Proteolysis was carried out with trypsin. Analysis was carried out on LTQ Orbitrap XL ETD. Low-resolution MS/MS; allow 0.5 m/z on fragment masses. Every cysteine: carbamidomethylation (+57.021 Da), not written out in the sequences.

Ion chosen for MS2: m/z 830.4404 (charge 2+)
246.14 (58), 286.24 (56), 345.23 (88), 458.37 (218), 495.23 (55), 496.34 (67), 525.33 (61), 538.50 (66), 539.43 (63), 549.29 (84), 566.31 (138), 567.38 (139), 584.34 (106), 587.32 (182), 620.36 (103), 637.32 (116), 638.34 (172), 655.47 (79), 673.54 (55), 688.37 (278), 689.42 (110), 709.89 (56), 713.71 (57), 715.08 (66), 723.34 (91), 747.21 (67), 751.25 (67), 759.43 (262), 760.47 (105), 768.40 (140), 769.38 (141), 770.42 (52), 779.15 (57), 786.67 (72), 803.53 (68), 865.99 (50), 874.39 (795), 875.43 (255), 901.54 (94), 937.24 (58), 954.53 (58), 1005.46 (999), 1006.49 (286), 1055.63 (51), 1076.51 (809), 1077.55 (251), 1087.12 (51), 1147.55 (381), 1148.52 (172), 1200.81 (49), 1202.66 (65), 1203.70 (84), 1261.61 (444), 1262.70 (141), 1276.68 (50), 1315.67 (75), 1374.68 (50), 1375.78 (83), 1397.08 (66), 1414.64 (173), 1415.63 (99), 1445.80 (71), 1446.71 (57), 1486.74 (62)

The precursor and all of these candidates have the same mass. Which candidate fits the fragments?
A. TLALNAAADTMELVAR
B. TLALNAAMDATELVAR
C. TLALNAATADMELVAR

Candidate B: TLALNAAMDATELVAR.

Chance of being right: 0.99
Ion assignments: 246.14 is y2 | 286.24 is b3 | 345.23 is y3 | 458.37 is y4 | 495.23 is b5-H2O | 496.34 is b5-NH3 | 566.31 is b6-H2O | 567.38 is b6-NH3 | 584.34 is b6 | 587.32 is y5 | 637.32 is b7-H2O | 638.34 is b7-NH3 | 655.47 is b7 | 688.37 is y6 | 689.42 is y6 iso1 | 723.34 is y14++ | 759.43 is y7 | 760.47 is y7 iso1 | 768.40 is b8-H2O | 769.38 is b8-NH3 | 770.42 is b8-NH3 iso1 | 874.39 is y8 | 875.43 is y8 iso1 | 901.54 is b9 | 954.53 is b10-H2O | 1005.46 is y9 | 1006.49 is y9 iso1 | 1055.63 is b11-H2O | 1076.51 is y10 | 1077.55 is y10 iso1 | 1147.55 is y11 | 1148.52 is y11 iso1 | 1202.66 is b12 | 1261.61 is y12 | 1262.70 is y12 iso1 | 1315.67 is b13 | 1374.68 is y13 | 1414.64 is b14 | 1415.63 is b14 iso1 | 1445.80 is y14 | 1446.71 is y14 iso1